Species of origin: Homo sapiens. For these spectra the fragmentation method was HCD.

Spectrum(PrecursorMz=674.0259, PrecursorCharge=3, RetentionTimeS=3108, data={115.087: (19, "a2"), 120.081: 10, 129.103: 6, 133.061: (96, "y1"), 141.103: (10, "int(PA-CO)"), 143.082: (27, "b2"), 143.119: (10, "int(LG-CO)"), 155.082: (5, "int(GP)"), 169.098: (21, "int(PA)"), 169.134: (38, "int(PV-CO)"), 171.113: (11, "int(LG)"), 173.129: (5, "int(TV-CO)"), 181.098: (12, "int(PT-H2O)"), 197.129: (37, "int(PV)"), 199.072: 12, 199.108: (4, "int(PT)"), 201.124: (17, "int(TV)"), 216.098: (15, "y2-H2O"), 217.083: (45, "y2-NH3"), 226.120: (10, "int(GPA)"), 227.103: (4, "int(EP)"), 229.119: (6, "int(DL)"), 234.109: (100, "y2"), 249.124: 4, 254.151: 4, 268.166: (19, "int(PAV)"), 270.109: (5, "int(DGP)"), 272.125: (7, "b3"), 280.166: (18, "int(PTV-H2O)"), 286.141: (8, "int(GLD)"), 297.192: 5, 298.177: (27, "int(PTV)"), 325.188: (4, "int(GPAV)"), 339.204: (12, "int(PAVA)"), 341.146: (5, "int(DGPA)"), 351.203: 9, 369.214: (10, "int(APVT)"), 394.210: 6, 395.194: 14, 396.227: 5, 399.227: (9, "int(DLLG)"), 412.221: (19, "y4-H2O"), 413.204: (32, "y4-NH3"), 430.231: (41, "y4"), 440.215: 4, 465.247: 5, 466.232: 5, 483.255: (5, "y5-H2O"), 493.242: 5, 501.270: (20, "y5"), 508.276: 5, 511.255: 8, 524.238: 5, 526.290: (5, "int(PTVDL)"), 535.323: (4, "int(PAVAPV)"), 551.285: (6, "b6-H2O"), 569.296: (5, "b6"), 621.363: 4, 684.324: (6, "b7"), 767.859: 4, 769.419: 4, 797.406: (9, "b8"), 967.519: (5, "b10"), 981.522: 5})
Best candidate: AAEPTVDLLGLDGPAVAPVTN (confidence 0.99)
Mass error: +1.7 ppm | Explained intensity: 86% | Bond coverage: 10 of 20 | Species: Homo sapiens | Measured neutral mass: 2019.056 Da | Order not shown by the fragments: P4-V6, L9-G10, L11-V16, P18-V19